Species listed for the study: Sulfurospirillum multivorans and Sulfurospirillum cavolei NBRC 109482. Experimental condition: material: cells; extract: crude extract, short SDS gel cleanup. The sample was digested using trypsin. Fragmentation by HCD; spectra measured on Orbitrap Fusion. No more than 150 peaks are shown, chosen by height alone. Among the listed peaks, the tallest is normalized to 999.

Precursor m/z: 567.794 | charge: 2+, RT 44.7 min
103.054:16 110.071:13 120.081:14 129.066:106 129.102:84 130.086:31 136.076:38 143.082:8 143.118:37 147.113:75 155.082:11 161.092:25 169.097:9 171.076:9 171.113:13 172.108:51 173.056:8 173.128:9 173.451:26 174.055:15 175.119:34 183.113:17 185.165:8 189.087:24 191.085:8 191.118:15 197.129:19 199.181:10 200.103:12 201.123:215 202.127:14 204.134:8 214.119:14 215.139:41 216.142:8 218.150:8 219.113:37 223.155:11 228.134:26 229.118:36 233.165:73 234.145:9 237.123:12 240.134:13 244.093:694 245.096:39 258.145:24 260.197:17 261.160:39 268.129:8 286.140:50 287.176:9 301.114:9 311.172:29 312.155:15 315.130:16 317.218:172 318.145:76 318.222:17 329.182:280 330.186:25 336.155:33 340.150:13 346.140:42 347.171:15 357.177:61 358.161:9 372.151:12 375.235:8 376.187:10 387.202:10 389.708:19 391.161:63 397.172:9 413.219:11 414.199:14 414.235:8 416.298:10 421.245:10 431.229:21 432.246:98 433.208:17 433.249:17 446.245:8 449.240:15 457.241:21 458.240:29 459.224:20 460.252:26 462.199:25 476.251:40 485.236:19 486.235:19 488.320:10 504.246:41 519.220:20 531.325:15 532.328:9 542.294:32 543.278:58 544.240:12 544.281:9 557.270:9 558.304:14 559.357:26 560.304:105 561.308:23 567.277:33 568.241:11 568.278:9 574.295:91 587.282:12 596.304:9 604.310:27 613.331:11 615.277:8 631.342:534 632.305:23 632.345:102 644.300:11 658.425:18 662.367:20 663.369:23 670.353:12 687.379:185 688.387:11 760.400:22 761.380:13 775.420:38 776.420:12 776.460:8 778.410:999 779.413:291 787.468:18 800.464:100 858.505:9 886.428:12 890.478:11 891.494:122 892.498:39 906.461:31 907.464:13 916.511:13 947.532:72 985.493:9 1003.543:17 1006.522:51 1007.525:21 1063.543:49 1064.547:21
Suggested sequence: AGDIFAQDGLK [99%]
PTMs: none
Chemical formula: C50H79N13O17
Monoisotopic mass: 1133.5717 Da
Share of listed intensity explained: 72%
Cleavages seen: 10 of 10
Source protein: Thoeris protein ThsA Macro domain-containing protein (SMUL_2550, A0AA86AQ87)
Residues: 84-94
Observed mass: 1133.573 Da
Residues the ladder does not order: none
Assignments: 147.113 y1 +K | 260.197 y2 +L | 317.218 y3 +G | 432.246 y4 +D | 560.304 y5 +Q | 631.342 y6 +A | 778.410 y7 +F | 389.708 y7²⁺ | 891.494 y8 +I | 1006.522 y9 +D | 1063.543 y10 +G | 129.066 b2 +AG | 244.093 b3 +D | 357.177 b4 +I | 504.246 b5 +F | 129.102 y1-H2O | 130.086 y1-NH3 | 414.235 y4-H2O | 542.294 y5-H2O | 543.278 y5-NH3 | 613.331 y6-H2O | 760.400 y7-H2O | 761.380 y7-NH3 | 486.235 b5-H2O | 557.270 b6-H2O | 329.182 a4 | 476.251 a5 | 143.118 internal GL-CO | 171.113 internal GL | 172.108 internal AQ-CO | 173.056 internal GD | 191.118 internal FA-CO | 200.103 internal AQ | 201.123 internal DI-CO | 219.113 internal FA | 229.118 internal DI | 233.165 internal IF-CO | 261.160 internal IF | 286.140 internal GDI | 301.114 internal QDG | 315.130 internal AQD | 347.171 internal FAQ | 372.151 internal AQDG | 376.187 internal DIF | 414.199 internal QDGL | 433.208 internal GDIF | 462.199 internal FAQD | 120.081 immonium F | 202.127 internal DI-CO M+1 | 245.096 b3 M+1 | 318.222 y3 M+1 | 330.186 a4 M+1 | 433.249 y4 M+1 | 544.281 y5-NH3 M+1 | 561.308 y5 M+1 | 632.345 y6 M+1 | 779.413 y7 M+1 | 892.498 y8 M+1 | 1007.525 y9 M+1 | 1064.547 y10 M+1
Probably co-isolated: TSFIINGVER, 2+, precursor 568.31. Ions: 175.119 y1 | 189.087 b2 | 336.155 b3 | 449.240 b4 | 460.252 y4 | 574.295 y5 | 687.379 y6 | 800.464 y7 | 947.532 y8